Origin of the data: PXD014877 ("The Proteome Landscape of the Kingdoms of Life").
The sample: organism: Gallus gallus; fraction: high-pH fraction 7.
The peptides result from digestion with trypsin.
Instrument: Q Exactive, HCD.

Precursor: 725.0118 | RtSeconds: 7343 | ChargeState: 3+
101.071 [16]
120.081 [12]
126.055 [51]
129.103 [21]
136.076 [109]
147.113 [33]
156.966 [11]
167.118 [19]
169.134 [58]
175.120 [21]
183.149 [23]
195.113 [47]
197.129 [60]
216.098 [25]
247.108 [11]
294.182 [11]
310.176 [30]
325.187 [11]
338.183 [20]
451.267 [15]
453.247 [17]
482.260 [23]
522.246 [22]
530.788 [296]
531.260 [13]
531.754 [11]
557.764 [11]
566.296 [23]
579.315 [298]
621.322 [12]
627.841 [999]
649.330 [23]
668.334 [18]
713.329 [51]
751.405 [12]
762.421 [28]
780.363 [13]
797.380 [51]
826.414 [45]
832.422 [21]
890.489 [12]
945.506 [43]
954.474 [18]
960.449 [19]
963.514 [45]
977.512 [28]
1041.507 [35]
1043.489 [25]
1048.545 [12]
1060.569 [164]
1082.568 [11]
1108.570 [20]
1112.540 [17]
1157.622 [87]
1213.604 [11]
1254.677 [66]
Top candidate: PLNQSQEYTASQIM(ox)DLYR, 99%
Formula: C93H145N25O33S
Explained intensity: 19%
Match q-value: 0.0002
Protein: Phenylalanine--tRNA ligase beta subunit (FARSB, Q5ZJ61)
Location: 186-203
Protein's organism: Gallus gallus
Neutral mass: 2172.014 Da
Residues whose order the peaks leave open: P1-N3, S5-Q6
Fragment matches:
m/z 175.12: y1
m/z 338.18: y2
m/z 451.27: y3
m/z 566.30: y4
m/z 713.33: y5
m/z 826.41: y6
m/z 954.47: y7
m/z 1041.51: y8
m/z 1112.54: y9
m/z 325.19: b3
m/z 453.25: b4
m/z 668.33: b6
m/z 797.38: b7
m/z 960.45: b8
m/z 649.33: y5-CH4SO
m/z 762.42: y6-CH4SO
m/z 977.51: y8-CH4SO
m/z 1048.55: y9-CH4SO
m/z 1043.49: b9-H2O
m/z 183.15: a2
m/z 101.07: imm. Q
m/z 136.08: imm. Y